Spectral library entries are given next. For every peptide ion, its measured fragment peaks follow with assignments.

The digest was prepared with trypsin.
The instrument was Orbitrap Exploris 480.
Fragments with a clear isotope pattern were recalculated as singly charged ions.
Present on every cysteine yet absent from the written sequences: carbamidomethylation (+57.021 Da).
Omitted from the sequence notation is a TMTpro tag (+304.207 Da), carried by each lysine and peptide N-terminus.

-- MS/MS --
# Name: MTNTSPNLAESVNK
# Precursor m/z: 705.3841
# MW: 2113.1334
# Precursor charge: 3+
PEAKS
110.071=95
115.086=46
167.081=57
175.118=58
184.108=109 <PN-CO internal>
212.102=572 <PN internal>
213.086=101
227.081=217
230.113=52
230.170=329
258.090=92
270.107=46
280.165=59
297.190=47
305.214=246 <tag ion>
316.162=55
323.225=71
325.186=171 <PNL internal>
354.685=37
367.695=99
376.699=40
377.201=68
386.147=56
388.287=151
396.225=74 <PNLA internal>
412.216=46 <SPNL internal>
436.255=99 <b1>
451.319=474 <y1>
468.277=88
489.236=103
507.273=95
522.354=38
537.302=71 <b2>
548.336=52 <y2-NH3>
564.403=146
565.361=679 <y2>
596.335=284
625.901=39
631.318=74
651.344=225 <b3>
664.429=216 <y3>
667.407=42
677.486=96
695.402=384
697.364=38
734.395=73
751.461=252 <y4>
752.393=288 <b4>
793.382=144
803.403=129
811.427=67 <a5>
821.409=313 <b5-H2O>
839.422=1000 <b5>
847.484=61
880.504=211 <y5>
906.465=77
952.547=58
960.568=77
1050.517=277 <b7>
1163.602=144 <b8>
1250.737=136
1251.620=41
1254.629=256
1254.753=706
Match confidence: 0.99